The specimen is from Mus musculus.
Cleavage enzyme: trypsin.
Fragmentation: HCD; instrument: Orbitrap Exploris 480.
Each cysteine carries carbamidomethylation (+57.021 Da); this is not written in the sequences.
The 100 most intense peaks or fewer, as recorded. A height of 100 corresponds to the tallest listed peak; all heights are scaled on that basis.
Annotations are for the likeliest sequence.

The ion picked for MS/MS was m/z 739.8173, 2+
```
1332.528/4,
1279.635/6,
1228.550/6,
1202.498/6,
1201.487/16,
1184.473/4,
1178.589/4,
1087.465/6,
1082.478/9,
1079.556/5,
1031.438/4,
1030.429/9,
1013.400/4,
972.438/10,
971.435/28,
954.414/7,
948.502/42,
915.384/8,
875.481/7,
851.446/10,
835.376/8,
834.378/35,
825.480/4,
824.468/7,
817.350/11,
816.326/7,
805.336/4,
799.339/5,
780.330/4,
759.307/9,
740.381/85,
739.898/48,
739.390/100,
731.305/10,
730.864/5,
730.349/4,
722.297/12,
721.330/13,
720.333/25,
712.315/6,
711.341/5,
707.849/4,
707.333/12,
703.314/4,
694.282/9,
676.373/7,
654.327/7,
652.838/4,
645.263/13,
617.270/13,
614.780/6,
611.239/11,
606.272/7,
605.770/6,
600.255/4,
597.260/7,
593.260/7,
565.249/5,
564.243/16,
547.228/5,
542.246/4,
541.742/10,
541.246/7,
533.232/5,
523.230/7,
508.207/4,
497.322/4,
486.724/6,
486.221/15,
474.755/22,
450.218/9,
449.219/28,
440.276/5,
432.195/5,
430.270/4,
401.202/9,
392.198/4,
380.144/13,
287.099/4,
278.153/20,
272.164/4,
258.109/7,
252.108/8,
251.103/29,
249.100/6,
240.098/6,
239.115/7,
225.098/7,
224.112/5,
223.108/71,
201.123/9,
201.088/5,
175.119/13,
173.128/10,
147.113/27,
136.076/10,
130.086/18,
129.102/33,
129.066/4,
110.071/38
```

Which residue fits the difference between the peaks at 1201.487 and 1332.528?
The spacing of 131.041 matches methionine (M), whose residue mass is 131.040.

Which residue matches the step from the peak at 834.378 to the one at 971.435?
The gap is 137.057, which matches histidine (H), residue mass 137.059.

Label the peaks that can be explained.
y1 = 147.113, y2 = 278.153, y3 = 392.198, y4 = 449.219, y5 = 564.243, y7 = 720.333, y8 = 834.378, y9 = 971.435, y9^2+ = 486.221, y11 = 1228.550, y11^2+ = 614.780, b2 = 251.103, b3 = 380.144, b4 = 508.207, b5 = 645.263, b6 = 759.307, b7 = 816.326, b8 = 915.384, b9 = 1030.429, b11 = 1201.487, b12 = 1332.528, y1-H2O = 129.102, y1-NH3 = 130.086, y4-NH3 = 432.195, y7-NH3 = 703.314, y8-NH3 = 817.350, y9-NH3 = 954.414, y10-NH3 = 1082.478, y10-H2O^2+ = 541.246, y10-NH3^2+ = 541.742, y11-H2O^2+ = 605.770, b9-NH3 = 1013.400, b11-NH3 = 1184.473, a2 = 223.108, a5 = 617.270, precursor-NH3^2+ = 731.305, internal-HN-CO = 224.112, internal-EQ-H2O = 240.098, internal-HN = 252.108, internal-EQ = 258.109, internal-DGN = 287.099, imm. H = 110.071, imm. Y = 136.076, y9^2+ 13C = 486.724, y10-NH3^2+ 13C = 542.246, y5 13C = 565.249, y11-H2O^2+ 13C = 606.272, y8 13C = 835.376, y9 13C = 972.438, b9 13C = 1031.438, b11 13C = 1202.498

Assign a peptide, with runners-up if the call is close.
SYEQHNGVDGNMK - 99%